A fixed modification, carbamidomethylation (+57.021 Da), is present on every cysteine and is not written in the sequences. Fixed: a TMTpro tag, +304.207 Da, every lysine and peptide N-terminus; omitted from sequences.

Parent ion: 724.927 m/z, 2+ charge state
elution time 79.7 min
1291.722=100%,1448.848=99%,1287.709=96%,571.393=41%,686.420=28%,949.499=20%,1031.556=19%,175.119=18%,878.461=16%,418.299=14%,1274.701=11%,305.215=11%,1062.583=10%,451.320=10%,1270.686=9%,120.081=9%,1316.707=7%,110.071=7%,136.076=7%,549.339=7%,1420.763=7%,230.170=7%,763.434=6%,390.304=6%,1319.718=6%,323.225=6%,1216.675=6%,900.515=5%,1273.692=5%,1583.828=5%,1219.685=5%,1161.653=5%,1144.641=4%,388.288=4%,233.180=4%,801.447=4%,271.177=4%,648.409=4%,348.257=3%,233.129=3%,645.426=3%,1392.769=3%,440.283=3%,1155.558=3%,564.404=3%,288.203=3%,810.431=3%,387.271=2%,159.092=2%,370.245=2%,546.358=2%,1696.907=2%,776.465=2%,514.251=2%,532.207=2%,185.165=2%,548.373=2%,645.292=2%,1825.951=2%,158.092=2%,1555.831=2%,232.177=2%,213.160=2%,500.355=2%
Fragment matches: y1 +R (175.12), y2 +I (288.20), y3 +V (387.27), y4 +I (500.36), y5 +A (571.39), y6 +D (686.42), y7 +D (801.45), y8 +V (900.52), y9 +M (1031.56), b1 +I (418.30), b2 +M (549.34), b3 +V (648.41), b4 +D (763.43), b5 +D (878.46), b6 +A (949.50), b7 +I (1062.58), b8 +V (1161.65), y1-NH3 (158.09), y2-NH3 (271.18), y3-NH3 (370.25), a1 (390.30), p (1448.85), tag ion (305.22)
Peptide call: IMVDDAIVIR
P(correct): 0.99
Not ruled out: nothing close
Chemical formula: C58[13C]7H114N14[15N]2O18S | Calculated mass: 1447.8393 Da | Share of listed intensity explained: 48% | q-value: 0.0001 | Precursor neutral mass: 1447.839 Da | Order not fixed by the main ion series: none

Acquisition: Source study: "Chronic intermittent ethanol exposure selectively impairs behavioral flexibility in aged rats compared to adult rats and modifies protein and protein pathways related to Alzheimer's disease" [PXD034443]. Sample species: Rattus norvegicus. Sample details: material: hippocampus; time: aged (70 weeks old at start); tmt mix: ethanol gavage and water gavage rats; fraction: 3. The enzyme used for digestion was trypsin. Tandem mass spectra were obtained on Q Exactive HF.